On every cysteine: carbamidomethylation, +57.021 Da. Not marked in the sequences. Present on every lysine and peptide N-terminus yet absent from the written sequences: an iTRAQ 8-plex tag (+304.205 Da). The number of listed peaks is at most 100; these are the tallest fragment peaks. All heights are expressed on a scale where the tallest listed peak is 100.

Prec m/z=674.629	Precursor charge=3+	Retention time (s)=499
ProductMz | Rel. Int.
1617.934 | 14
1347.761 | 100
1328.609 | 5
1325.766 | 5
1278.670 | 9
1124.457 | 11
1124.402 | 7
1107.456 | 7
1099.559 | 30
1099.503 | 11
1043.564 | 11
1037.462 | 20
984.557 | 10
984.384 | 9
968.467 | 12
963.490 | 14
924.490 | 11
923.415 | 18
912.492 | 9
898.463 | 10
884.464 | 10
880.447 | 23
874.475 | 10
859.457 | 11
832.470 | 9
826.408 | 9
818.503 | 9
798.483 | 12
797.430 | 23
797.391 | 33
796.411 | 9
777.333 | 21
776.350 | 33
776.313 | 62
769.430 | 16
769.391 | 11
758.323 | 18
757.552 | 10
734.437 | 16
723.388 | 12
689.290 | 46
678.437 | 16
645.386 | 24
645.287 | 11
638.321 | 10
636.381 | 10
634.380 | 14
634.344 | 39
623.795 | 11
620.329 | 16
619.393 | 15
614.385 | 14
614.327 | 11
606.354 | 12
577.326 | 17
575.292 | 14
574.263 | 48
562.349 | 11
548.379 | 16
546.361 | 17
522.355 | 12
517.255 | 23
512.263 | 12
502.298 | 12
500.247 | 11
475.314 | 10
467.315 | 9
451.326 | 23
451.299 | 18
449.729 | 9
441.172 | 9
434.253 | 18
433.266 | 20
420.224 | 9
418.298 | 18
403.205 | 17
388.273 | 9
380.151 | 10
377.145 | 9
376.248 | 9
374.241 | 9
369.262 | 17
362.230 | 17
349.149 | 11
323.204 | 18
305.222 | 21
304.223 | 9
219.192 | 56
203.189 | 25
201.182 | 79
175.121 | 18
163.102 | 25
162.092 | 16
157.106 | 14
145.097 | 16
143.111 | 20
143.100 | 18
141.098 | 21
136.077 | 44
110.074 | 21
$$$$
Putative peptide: GASGGYTSNFSDGGGGGGGR 0.99
Modifications: only the fixed ones
Chemical formula: C75[13C]7H124N27[15N]O32
Monoisotopic mass: 2020.9142 Da
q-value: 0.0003
Marked peaks:
ion	m/z
y1	175.12
y5	403.21
y7	517.26
y8	574.26
y9	689.29
y10	776.31
y13	1124.46
b1	362.23
b2	433.27
b4	577.33
b5	634.34
b6	797.39
b7	898.46
b9	1099.50
y1-H2O	157.11
y10-H2O	758.32
y10-NH3++	380.15
y13-NH3	1107.46
b3-H2O	502.30
b7-H2O	880.45
internal-SNF	349.15
imm. Y	136.08

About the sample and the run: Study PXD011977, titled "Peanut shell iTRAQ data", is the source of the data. The biological material was derived from Arachis hypogaea. Sample conditions: run type: fraction series; material: shell; extract: high-pH reversed-phase peptide fraction; itraq channels: mixed treatment conditions. Protease for the digest: trypsin. The measurements were made on TripleTOF 5600.